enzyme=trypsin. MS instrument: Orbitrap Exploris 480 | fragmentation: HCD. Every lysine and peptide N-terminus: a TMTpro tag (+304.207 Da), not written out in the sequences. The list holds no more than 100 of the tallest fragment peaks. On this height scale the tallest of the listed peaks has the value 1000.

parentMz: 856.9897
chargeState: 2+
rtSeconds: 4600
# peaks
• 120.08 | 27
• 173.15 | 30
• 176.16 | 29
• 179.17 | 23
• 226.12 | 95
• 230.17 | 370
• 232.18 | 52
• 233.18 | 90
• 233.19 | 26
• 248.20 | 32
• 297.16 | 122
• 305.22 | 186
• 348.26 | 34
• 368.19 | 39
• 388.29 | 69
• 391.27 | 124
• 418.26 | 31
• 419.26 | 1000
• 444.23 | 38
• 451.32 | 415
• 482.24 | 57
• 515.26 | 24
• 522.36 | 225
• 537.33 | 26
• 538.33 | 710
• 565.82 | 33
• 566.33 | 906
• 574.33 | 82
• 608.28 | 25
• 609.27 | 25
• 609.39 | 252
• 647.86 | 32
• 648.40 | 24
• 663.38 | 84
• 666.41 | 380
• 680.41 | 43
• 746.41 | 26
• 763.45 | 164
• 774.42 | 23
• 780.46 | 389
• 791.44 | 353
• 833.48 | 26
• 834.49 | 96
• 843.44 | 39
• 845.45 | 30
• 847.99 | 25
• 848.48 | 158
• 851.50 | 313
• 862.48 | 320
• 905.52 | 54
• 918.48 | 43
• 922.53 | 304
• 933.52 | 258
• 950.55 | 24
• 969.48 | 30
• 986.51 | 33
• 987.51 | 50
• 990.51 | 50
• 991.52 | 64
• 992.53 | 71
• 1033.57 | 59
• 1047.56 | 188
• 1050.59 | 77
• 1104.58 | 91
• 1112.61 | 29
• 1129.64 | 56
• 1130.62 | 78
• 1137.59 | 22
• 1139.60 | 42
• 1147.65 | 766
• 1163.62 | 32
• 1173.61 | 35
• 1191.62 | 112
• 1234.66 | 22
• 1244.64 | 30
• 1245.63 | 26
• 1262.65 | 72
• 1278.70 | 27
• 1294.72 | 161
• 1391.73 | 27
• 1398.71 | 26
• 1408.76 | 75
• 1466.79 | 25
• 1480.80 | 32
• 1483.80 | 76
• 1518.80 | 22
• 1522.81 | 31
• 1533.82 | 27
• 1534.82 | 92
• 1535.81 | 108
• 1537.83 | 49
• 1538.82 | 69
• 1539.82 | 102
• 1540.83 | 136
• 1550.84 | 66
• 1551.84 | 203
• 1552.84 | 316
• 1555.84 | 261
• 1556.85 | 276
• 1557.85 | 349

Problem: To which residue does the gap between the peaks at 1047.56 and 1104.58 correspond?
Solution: The spacing of 57.02 matches glycine (G), whose residue mass is 57.02.

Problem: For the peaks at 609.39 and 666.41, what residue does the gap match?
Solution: The step is 57.02; glycine (G) has residue mass 57.02 and matches it.

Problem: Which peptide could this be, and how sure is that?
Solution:
1) NFPQAANGSAK	99%

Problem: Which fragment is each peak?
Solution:
b1 419.26
b2 566.33
y9 1147.65
a2 538.33
y1 451.32
y5 780.46
y4 666.41
b4 791.44
b5 862.48
y6 851.50
y7 922.53
b6 933.52
y3 609.39
y2 522.36
b7 1047.56
cleaved tag 305.22
a4 763.45
y10 1294.72
p-NH3²⁺ 848.48
a1 391.27
internal PQA 297.16
b9 1191.62
a5 834.49
internal PQ 226.12
b8 1104.58
b3 663.38
y9²⁺ 574.33
y9-NH3 1130.62
y8 1050.59
b10 1262.65
y8-NH3 1033.57
internal PQAAN 482.24
y9-H2O 1129.64
a6 905.52
internal PQAA 368.19
internal FPQA 444.23
b9-H2O 1173.61
y9-NH3²⁺ 565.82
a9 1163.62
y10²⁺ 647.86
b10-H2O 1244.64
b5-NH3 845.45
immonium F 120.08
y6-H2O 833.48
b10-NH3 1245.63
p-H2O²⁺ 847.99
y4-H2O 648.40
b4-NH3 774.42
a10 1234.66

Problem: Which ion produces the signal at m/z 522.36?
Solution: The peak at m/z 522.36 comes from y2, that is, the last 2 residues (AK), charge 1+.

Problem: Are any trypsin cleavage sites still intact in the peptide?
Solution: Zero missed sites.

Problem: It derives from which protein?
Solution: Acyl-protein thioesterase 2 (Lypla2, Q9WTL7), residues 154 to 164.

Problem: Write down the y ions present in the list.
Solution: y1, y2, y3, y4, y5, y6, y7, y8, y9 and y10.